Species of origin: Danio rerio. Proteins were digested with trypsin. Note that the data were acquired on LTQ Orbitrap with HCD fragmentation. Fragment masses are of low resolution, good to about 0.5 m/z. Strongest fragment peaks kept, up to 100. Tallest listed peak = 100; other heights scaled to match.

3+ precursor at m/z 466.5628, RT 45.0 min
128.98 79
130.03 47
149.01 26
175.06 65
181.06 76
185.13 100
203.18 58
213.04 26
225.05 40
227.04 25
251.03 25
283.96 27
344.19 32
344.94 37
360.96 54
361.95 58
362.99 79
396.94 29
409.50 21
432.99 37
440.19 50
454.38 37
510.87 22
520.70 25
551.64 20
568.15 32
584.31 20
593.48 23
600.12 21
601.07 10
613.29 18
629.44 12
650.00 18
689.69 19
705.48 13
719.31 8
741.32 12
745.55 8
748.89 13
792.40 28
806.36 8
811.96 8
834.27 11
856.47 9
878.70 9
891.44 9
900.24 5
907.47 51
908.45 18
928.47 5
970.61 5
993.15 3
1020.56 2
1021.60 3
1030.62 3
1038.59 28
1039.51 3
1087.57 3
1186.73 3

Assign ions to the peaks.
175.06 y1 | 185.13 a2 | 213.04 b2 | 396.94 y6^2+ | 440.19 y3 | 454.38 y7^2+ | 510.87 y8-H2O^2+ | 568.15 y4 | 584.31 y9-H2O^2+ | 593.48 y9^2+ | 650.00 y10^2+ | 705.48 y5 | 792.40 y6 | 907.47 y7 | 908.45 y7 isotope | 1038.59 y8 | 1039.51 y8 isotope

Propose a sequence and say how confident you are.
* VLFMDSHQHQR (near certain, 99%)